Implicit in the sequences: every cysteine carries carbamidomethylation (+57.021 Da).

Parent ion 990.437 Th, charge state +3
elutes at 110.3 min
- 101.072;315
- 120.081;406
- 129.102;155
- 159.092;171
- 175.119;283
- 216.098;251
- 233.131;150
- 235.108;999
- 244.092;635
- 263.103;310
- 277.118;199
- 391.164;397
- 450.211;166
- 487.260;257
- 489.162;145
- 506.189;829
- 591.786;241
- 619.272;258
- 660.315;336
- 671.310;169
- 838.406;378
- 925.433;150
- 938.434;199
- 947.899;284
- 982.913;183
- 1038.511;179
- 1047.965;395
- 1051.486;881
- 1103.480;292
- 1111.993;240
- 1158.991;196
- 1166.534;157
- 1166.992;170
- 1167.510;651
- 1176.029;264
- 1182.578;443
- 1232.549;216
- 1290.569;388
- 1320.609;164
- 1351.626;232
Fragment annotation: 101.072 is imm. Q; 120.081 is imm. F; 175.119 is y(1); 216.098 is int QD-CO; 235.108 is a(2); 244.092 is int QD; 263.103 is b(2); 391.164 is b(3); 487.260 is y(5); 489.162 is b(4)-NH3; 506.189 is b(4); 591.786 is y(11)²⁺; 619.272 is b(5); 660.315 is y(12)²⁺; 938.434 is y(9); 947.899 is y(17)²⁺; 982.913 is y(18)-NH3²⁺; 1047.965 is y(19)²⁺; 1103.480 is y(20)-NH3²⁺; 1111.993 is y(20)²⁺; 1166.992 is y(21)-H2O²⁺; 1167.510 is y(21)-NH3²⁺; 1176.029 is y(21)²⁺; 1182.578 is y(11); 1232.549 is y(22)²⁺
Call: DFQDIQQLSSEEN[Deamidated]DHPFHQGEGPGTR 0.90
Calculated monoisotopic mass: 2968.2860 Da
Explained intensity: 71%
From protein: Asialoglycoprotein receptor 2 (ASGR2, P07307)
Observed mass: 2968.289 Da
Order taken from the database: D1-F2, L8-S9, S10-D14, P16-F17, H18-E21, G22-T25

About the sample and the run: Sampled organism(s): Homo sapiens. The sample: method: Q Exactive, LC-MS/MS. Enzymatic digestion was performed using trypsin. Ions fragmented via HCD.